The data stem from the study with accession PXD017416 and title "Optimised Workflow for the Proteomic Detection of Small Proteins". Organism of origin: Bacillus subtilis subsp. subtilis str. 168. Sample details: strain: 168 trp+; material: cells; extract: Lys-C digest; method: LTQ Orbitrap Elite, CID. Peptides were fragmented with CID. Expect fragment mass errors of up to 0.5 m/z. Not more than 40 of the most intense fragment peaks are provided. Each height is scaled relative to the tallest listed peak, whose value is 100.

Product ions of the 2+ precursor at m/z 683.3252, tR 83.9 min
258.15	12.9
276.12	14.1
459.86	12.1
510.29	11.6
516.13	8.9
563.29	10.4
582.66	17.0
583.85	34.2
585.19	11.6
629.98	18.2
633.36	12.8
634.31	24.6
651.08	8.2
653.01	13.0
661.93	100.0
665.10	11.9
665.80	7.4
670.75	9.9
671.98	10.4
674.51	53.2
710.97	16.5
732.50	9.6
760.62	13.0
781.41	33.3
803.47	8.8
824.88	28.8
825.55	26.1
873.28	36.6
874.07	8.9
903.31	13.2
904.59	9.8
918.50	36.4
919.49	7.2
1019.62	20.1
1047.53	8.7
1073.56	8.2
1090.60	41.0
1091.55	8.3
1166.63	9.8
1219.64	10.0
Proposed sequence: (carb)-GVFTHFATADEK, 0.85; else none of these, 0.15
PTMs: carbamylation on the N-terminus | Elemental formula: C61H88N16O20 | Calculated monoisotopic mass: 1364.6361 Da | Bonds covered: 10 of 11 | Taxon: Bacillus subtilis | Precursor neutral mass: 1364.636 Da | Order not shown by the fragments: A9-D10
Peak labels:
258.15	12.9 [y2-H2O]
276.12	14.1 [y2]
459.86	12.1 [y8(2+)]
510.29	11.6 [y9(2+)]
516.13	8.9 [unknown]
563.29	10.4 [y5]
582.66	17.0 [unknown]
583.85	34.2 [y10(2+)]
585.19	11.6 [b5]
629.98	18.2 [unknown]
633.36	12.8 [y11(2+)]
634.31	24.6 [y6]
651.08	8.2 [unknown]
653.01	13.0 [unknown]
661.93	100.0 [unknown]
665.10	11.9 [unknown]
665.80	7.4 [unknown]
670.75	9.9 [unknown]
671.98	10.4 [unknown]
674.51	53.2 [p-H2O(2+)]
710.97	16.5 [unknown]
732.50	9.6 [b6]
760.62	13.0 [unknown]
781.41	33.3 [y7]
803.47	8.8 [b7]
824.88	28.8 [unknown]
825.55	26.1 [unknown]
873.28	36.6 [unknown]
874.07	8.9 [unknown]
903.31	13.2 [unknown]
904.59	9.8 [b8]
918.50	36.4 [y8]
919.49	7.2 [y8 13C]
1019.62	20.1 [y9]
1047.53	8.7 [unknown]
1073.56	8.2 [unknown]
1090.60	41.0 [b10]
1091.55	8.3 [b10 13C]
1166.63	9.8 [y10]
1219.64	10.0 [b11]